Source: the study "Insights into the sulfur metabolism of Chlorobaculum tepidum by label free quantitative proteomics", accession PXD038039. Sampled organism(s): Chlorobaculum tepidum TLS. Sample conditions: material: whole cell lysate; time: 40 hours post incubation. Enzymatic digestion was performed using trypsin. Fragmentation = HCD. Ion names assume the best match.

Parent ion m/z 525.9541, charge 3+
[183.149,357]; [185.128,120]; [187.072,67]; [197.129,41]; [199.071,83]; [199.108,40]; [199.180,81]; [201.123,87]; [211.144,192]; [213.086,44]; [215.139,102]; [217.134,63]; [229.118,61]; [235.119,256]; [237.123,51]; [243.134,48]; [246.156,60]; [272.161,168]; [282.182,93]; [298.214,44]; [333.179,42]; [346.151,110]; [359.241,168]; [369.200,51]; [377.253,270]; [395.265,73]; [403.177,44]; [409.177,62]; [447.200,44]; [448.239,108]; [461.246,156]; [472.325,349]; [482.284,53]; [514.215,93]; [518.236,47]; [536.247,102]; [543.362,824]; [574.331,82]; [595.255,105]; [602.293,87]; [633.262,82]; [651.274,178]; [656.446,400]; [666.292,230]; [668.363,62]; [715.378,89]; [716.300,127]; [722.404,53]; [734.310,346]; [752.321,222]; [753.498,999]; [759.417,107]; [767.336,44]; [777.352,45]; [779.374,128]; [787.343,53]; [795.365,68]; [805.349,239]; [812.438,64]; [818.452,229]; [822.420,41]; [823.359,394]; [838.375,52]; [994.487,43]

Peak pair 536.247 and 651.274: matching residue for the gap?
Difference 115.027, in line with aspartate (D) (residue mass 115.027).

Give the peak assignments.
y2 +AR 246.156
y3 +I 359.241
y4 +L 472.325
y5 +A 543.362
y6 +L 656.446
y7 +P 753.498
y7²⁺ 377.253
b2 +HP 235.119
b5 +ETA 536.247
b6 +D 651.274
b7 +T 752.321
b8 +A 823.359
b3-H2O 346.151
b4-H2O 447.200
b5-H2O 518.236
b6-H2O 633.262
b7-H2O 734.310
b8-H2O 805.349
b8-H2O²⁺ 403.177
a8 795.365
int(PL-CO) 183.149
int(LA) 185.128
int(AD) 187.072
int(PL) 211.144
int(APL) 282.182
int(LAL) 298.214
int(PLAL) 395.265
int(PETAD) 514.215

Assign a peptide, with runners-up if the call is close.
HPETADTAPLALIAR
Estimated confidence: confident, 99%
Also possible: n/a

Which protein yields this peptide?
Transcription-repair-coupling factor (mfd, Q8KEN4), residues 1088 to 1102.

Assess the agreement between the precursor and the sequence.
That is an error of -0.8 ppm, since the calculated m/z is 525.9545.

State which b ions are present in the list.
b2, b5, b6, b7 and b8.